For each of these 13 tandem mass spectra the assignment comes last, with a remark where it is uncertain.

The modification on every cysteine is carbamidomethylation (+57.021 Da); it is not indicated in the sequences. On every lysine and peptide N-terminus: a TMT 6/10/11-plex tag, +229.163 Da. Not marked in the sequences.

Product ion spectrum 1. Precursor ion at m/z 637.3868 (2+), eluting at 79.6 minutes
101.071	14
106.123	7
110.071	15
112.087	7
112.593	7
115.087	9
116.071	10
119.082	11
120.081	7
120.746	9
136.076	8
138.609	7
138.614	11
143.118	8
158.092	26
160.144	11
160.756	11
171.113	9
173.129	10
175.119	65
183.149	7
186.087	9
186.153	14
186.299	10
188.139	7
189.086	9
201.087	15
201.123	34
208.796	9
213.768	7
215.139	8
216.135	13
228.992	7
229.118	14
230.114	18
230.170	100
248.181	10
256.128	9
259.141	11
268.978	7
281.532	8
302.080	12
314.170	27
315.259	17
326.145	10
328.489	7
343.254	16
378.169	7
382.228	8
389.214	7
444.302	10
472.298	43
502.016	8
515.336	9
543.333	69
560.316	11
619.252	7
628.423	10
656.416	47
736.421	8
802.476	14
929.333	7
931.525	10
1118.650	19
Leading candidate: LEALITQTR
Confidence in the match: 65%
Ion assignments: 175.119 (y1), 802.476 (y7), 931.525 (y8), 343.254 (b1), 472.298 (b2), 543.333 (b3), 656.416 (b4), 158.092 (y1-NH3), 259.141 (y2-NH3), 315.259 (a1), 444.302 (a2), 515.336 (a3), 628.423 (a4), 314.170 (internal EAL), 101.071 (Imm-Q), 112.087 (Imm-R-NH3), 230.170 (whole tag)

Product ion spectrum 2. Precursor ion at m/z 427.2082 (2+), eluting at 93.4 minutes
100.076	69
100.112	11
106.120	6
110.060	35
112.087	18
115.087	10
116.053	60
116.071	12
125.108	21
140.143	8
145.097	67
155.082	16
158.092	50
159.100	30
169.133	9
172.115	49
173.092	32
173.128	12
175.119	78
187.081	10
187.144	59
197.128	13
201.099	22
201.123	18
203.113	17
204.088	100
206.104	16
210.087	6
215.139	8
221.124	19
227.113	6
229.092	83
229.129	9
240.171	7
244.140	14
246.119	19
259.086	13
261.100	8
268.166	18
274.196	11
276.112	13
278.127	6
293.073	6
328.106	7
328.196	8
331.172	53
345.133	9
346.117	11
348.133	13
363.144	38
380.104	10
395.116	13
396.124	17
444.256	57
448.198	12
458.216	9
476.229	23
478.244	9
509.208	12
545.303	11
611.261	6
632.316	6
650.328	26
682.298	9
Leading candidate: unidentified

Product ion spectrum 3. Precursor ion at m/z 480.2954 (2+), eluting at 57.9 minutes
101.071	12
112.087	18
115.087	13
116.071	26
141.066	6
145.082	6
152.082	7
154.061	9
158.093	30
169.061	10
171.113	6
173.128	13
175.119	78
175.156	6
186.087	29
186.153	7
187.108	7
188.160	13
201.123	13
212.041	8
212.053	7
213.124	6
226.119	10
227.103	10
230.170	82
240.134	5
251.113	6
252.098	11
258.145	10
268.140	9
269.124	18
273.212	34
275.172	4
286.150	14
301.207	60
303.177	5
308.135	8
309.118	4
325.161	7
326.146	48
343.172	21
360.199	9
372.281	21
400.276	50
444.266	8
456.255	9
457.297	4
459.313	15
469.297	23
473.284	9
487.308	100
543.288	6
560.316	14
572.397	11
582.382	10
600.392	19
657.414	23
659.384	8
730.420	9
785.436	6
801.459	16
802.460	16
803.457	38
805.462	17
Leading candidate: no peptide assigned

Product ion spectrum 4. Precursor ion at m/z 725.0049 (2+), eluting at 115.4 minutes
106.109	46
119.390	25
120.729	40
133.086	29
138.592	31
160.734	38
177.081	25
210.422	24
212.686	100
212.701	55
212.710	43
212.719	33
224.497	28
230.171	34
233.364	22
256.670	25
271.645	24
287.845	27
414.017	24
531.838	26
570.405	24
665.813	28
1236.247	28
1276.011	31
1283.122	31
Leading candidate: no confident match

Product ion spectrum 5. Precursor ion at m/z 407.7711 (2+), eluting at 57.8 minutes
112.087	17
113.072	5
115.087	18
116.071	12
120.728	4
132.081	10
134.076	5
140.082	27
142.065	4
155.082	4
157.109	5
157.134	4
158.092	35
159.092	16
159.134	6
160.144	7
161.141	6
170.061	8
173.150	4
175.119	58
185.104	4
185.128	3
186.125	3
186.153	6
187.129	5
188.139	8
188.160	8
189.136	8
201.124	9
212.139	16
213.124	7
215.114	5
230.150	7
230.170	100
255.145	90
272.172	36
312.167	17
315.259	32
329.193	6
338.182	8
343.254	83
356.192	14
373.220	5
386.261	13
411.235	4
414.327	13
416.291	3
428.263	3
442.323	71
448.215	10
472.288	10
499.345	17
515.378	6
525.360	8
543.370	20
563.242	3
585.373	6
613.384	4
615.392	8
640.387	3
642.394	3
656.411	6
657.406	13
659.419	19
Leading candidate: none found

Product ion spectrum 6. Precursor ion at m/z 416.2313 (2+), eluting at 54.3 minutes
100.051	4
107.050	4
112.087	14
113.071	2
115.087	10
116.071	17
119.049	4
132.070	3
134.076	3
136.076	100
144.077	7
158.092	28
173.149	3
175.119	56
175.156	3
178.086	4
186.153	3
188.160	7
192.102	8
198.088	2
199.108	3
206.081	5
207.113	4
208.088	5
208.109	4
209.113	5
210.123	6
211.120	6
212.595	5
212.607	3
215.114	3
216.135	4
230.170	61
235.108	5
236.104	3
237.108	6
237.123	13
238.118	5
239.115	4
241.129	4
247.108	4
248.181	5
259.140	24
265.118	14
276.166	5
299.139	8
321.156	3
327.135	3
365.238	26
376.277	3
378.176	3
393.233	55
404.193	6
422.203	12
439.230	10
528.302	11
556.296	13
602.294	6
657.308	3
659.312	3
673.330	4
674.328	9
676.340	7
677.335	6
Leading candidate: unassigned

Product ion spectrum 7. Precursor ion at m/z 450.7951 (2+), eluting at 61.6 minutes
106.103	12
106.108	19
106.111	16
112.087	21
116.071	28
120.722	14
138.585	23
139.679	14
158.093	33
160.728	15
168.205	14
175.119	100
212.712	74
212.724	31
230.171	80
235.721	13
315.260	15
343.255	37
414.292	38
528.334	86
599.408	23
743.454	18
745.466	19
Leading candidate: not identified

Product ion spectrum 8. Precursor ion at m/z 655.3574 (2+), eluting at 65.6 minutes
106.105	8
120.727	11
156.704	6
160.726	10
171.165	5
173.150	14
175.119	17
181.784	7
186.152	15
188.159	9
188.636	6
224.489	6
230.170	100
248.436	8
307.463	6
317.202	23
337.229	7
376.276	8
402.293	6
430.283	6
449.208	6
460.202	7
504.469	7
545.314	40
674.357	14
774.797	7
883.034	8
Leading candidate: SLDEMEK
Confidence in the match: 55%
Ion assignments: 376.276 (y1), 317.202 (b1), 430.283 (b2), 545.314 (b3), 674.357 (b4), 402.293 (a2), 230.170 (whole tag)

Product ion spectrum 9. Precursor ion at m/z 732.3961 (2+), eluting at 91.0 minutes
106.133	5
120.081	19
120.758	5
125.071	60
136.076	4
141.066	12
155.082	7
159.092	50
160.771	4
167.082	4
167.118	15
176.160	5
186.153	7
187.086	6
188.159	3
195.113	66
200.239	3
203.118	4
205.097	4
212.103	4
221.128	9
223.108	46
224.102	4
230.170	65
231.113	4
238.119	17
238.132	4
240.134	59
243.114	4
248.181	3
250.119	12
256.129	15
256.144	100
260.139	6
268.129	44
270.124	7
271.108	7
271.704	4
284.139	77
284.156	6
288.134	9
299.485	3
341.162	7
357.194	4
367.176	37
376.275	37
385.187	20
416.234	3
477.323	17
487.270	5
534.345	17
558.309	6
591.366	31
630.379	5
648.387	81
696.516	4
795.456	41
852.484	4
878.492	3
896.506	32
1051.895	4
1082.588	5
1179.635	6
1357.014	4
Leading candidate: none found

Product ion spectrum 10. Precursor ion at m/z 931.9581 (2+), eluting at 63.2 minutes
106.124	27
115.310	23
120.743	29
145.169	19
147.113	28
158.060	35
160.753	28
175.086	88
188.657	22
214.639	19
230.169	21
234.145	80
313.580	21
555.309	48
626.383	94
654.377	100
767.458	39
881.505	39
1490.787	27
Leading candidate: none found

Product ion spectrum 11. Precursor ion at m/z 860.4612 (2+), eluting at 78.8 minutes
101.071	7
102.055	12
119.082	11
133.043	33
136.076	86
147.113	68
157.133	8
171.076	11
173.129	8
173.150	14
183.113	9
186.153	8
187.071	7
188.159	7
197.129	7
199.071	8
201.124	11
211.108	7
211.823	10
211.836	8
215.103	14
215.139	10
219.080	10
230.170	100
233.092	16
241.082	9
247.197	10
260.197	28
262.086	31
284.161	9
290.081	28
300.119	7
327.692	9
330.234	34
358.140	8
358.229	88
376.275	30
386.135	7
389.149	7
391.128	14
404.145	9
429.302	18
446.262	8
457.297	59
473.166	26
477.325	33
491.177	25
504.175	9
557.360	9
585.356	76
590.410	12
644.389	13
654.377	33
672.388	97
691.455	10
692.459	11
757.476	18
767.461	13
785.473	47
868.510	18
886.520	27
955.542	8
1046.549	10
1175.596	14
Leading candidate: unidentified

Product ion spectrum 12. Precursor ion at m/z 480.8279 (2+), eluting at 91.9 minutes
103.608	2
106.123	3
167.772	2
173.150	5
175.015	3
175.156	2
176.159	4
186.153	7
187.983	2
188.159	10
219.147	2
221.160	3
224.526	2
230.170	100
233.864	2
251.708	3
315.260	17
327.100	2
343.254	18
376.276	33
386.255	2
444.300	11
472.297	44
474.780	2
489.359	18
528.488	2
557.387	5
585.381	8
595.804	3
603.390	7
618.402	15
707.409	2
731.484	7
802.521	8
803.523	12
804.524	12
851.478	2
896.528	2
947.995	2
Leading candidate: no peptide assigned

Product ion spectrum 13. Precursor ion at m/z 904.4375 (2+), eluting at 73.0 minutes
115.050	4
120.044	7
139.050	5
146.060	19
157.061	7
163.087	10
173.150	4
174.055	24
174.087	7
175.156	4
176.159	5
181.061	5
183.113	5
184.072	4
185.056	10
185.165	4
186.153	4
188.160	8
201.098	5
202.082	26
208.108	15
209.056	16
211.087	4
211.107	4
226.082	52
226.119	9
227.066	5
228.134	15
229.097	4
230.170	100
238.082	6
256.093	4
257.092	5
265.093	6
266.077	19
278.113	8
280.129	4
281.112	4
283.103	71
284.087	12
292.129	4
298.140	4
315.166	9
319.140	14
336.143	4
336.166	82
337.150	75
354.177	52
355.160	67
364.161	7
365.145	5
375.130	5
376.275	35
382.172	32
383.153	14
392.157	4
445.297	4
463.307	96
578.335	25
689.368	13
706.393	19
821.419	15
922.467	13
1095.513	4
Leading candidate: unidentified

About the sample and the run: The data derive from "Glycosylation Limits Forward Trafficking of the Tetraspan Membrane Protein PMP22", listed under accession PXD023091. The sample derives from Homo sapiens. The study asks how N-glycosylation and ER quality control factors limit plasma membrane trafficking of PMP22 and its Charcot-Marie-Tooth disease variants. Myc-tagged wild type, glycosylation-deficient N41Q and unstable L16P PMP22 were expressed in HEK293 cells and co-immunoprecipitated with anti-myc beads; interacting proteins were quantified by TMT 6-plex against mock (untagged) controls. The sample: strain: HEK293; material: cell lysate; treatment: anti-myc co-immunoprecipitation (PMP22 bait); extract: anti-myc immunoprecipitate; method: TMT 6-plex, MudPIT LC-MS/MS. Digestion was done with trypsin. Fragmentation | HCD.